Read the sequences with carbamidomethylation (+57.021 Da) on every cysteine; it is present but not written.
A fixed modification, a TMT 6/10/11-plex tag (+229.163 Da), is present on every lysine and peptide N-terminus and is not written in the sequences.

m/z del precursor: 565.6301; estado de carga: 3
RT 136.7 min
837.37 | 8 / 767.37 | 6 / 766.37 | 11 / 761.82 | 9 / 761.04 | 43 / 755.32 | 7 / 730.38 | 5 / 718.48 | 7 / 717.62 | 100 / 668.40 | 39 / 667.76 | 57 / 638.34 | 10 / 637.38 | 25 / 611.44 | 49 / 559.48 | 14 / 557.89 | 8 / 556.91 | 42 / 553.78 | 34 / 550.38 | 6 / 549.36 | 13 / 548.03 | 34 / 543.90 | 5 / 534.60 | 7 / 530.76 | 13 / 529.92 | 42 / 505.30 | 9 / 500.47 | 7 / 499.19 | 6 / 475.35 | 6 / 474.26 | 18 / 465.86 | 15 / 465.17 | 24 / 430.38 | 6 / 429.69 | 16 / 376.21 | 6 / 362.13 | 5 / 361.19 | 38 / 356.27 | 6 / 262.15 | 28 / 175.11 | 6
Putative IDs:
  TPATEEAEYLVSR 0.99
Formula: C71[13C]4H120N17[15N]O26
Bond coverage: 9 of 12
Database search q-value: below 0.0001
Stretches of unproven order: T1-A3
Annotation: 175.11 y1; 262.15 y2; 361.19 y3; 362.13 y3+i; 429.69 b6(2+); 465.17 b7(2+); 474.26 y4; 475.35 y4+i; 499.19 b3; 529.92 b8(2+); 548.03 y9(2+); 611.44 b9(2+); 637.38 y5; 638.34 y5+i; 667.76 b10(2+); 717.62 b11(2+); 761.04 b12(2+); 766.37 y6; 767.37 y6+i; 837.37 y7

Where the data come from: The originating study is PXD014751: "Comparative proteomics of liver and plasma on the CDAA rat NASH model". Organism(s): Rattus norvegicus. Recorded for this sample: strain: Han Wistar (RjHan:WI); time: 12 weeks on diet; diet: CDAA and CSAA animals mixed in one TMT plex. The peptides come from proteins digested with trypsin. Instrument and fragmentation method: Orbitrap Fusion Lumos, CID. Fragment m/z values are accurate only to about 0.5.